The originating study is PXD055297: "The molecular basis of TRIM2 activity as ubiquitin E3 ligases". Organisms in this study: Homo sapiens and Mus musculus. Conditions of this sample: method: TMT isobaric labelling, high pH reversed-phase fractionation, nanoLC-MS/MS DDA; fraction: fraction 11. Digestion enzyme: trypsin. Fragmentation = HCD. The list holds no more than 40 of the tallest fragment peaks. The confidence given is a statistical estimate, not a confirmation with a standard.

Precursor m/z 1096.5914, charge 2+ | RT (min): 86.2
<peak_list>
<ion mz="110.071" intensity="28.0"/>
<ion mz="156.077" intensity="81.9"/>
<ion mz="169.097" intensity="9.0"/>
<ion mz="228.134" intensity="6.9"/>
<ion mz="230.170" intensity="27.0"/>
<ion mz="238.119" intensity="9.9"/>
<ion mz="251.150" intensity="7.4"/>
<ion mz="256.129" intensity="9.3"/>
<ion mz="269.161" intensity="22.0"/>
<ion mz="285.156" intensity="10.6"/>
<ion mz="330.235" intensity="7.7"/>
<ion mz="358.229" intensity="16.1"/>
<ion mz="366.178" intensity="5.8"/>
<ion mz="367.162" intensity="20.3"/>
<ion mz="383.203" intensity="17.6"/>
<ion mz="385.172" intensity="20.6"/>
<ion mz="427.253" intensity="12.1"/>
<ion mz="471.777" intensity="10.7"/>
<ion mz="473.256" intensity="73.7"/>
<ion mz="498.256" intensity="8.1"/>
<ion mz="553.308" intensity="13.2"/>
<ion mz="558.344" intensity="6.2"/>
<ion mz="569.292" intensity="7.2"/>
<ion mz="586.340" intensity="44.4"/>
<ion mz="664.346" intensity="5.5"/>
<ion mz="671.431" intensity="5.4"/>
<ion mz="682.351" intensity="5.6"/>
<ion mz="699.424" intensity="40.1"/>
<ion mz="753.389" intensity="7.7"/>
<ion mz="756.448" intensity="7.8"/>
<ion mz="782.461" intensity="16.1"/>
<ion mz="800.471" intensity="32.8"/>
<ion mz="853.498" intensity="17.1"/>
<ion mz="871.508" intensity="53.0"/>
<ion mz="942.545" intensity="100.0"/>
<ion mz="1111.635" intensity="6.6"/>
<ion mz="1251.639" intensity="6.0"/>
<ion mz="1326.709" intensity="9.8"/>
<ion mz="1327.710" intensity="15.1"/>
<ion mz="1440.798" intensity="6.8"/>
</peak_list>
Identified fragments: b7+ = 942.545 | y1+ = 156.077 | b2+ = 473.256 | b6+ = 871.508 | b3+ = 586.340 | b4+ = 699.424 | b5+ = 800.471 | imm H = 110.071 | intact tag = 230.170 | y2+ = 269.161 | internal PASE = 385.172 | y3+ = 383.203 | b6-H2O+ = 853.498 | b1+ = 358.229 | b5-H2O+ = 782.461 | b11+ iso1 = 1327.710 | y5+ = 553.308 | internal GLN = 285.156 | internal PAS-H2O = 238.119 | b11+ = 1326.709 | internal PAS = 256.129 | internal AP = 169.097 | internal PASEI = 498.256 | a1+ = 330.235 | y7+ = 753.389 | y2-H2O+ = 251.150 | internal PASEIA = 569.292 | internal LN = 228.134 | a3+ = 558.344 | y3-NH3+ = 366.178 | y6+ = 682.351 | y6-H2O+ = 664.346 | a4+ = 671.431
Rank 1: (tmt)-QDLLTAAPASEIAEGLNLH
Estimated confidence: high
Modified residues: a TMT 6/10/11-plex tag on the N-terminus; Elemental formula: C93[13C]4H159N24[15N]O32; Mass error: -0.2 ppm; Intensity explained: 91%; Precursor neutral mass: 2191.168 Da; Termini: one end was not made by the enzyme; Residues the ladder does not order: P8-E11, G15-L16